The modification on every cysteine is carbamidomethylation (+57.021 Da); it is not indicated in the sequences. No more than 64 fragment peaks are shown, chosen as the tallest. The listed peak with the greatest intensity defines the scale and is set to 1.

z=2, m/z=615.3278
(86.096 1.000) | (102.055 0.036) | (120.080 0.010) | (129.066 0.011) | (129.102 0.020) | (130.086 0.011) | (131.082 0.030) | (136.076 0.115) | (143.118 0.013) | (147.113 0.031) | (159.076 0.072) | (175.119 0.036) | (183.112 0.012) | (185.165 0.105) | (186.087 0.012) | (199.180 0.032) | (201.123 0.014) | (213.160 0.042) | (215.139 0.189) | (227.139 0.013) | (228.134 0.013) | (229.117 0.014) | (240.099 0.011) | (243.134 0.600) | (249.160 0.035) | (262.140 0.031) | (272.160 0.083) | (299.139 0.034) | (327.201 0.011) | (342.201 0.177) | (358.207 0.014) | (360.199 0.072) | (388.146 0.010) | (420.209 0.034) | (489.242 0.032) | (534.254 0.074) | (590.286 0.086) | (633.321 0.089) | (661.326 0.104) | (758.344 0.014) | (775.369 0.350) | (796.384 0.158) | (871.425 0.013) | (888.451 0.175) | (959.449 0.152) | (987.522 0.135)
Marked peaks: 86.096 [Imm-L/I]; 102.055 [Imm-E]; 129.066 [int. GA]; 175.119 [y1]; 185.165 [int. VI-CO]; 186.087 [int. NA]; 201.123 [int. EV-CO]; 213.160 [int. VI]; 215.139 [a2]; 228.134 [int. IN]; 229.117 [int. EV]; 243.134 [b2]; 327.201 [int. VIN]; 342.201 [b3]; 360.199 [y4]; 489.242 [y5]; 590.286 [y6]; 661.326 [y7]; 758.344 [y8-NH3]; 775.369 [y8]; 871.425 [y9-NH3]; 888.451 [y9]; 987.522 [y10]
Best candidate: LEVINATEGGAR
Match confidence: 99%
Molecular formula: C51H88N16O19; Calculated monoisotopic mass: 1228.6412 Da; Error: -0.1 ppm; Share of listed intensity explained: 75%; Cleavages seen: 8 of 11; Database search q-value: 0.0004; Neutral mass: 1228.641 Da; Residues the ladder does not order: L1-E2, G9-A11
Likely co-fragmented peptide: TGIYYVNSADK/2 at m/z 615.80, with 147.113 [y1]; 159.076 [b2]; 262.140 [y2]; 272.160 [b3]; 420.209 [y4]; 534.254 [y5]; 633.321 [y6]; 796.384 [y7]; 959.449 [y8]

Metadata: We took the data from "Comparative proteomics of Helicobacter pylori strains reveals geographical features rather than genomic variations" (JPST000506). Conditions of this sample: organism: Helicobacter pylori. Cleaved with trypsin.